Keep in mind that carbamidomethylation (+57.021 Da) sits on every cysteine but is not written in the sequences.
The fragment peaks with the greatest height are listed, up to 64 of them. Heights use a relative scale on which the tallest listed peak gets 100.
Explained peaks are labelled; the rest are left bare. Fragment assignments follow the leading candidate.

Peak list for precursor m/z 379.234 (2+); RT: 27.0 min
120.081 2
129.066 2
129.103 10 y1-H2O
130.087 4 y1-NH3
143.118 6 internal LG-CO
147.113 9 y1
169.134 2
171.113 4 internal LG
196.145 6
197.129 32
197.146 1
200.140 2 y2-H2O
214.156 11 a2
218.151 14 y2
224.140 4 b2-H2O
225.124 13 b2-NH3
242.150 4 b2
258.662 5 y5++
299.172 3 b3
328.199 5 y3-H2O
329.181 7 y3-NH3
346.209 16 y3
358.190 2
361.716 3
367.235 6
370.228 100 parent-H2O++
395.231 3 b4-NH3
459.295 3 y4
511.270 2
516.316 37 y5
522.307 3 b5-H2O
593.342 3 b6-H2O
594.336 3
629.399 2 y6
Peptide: QLGLQAK (high, 99%)
Modified residues: none; Elemental formula: C33H60N10O10; Calculated monoisotopic mass: 756.4494 Da; Share of listed intensity explained: 82%; Backbone bonds with an ion: 6 of 6; Protein: Beta-galactosidase-1-like protein 2 (GLB1L2, Q8IW92); Protein positions: 44-50; Species: Homo sapiens; Neutral mass: 756.453 Da; Order not shown by the fragments: none

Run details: The sample was sourced from Homo sapiens. enzyme=trypsin. Fragment ions were generated by HCD.